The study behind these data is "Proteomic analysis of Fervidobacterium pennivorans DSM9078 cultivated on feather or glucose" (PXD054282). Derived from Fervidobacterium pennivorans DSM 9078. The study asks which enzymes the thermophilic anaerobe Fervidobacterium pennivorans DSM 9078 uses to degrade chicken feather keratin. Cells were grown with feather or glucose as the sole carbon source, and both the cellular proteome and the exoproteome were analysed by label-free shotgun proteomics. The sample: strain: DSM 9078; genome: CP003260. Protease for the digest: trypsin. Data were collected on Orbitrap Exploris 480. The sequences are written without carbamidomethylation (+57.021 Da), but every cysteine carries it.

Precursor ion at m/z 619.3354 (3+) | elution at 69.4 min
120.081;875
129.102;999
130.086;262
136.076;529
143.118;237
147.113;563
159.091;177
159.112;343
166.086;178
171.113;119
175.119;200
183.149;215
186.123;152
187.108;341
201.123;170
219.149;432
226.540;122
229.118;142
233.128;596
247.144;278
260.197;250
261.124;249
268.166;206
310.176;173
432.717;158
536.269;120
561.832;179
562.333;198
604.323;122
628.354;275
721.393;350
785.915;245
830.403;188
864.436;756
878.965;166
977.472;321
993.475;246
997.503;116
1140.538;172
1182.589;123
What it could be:
1) VSVEWGVSPDRAEAIIK (good)
Modified residues: none
Formula: C83H134N22O26
Monoisotopic mass: 1854.9840 Da
Precursor mass error: +0.2 ppm
Cleavages seen: 7 of 16
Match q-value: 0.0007
Protein match: Trigger factor (Ferpe_1386, H9UD67)
Position in protein: 388-404
Species: Fervidobacterium pennivorans
Observed mass: 1854.984 Da
Order not fixed by the main ion series: G6-I15
Labelled peaks: 147.113 y1; 260.197 y2; 628.354 y12(2+); 721.393 y13(2+); 785.915 y14(2+); 878.965 y16(2+); 187.108 b2; 129.102 y1-H2O; 130.086 y1-NH3; 268.166 b3-H2O; 159.112 a2; 159.091 immonium W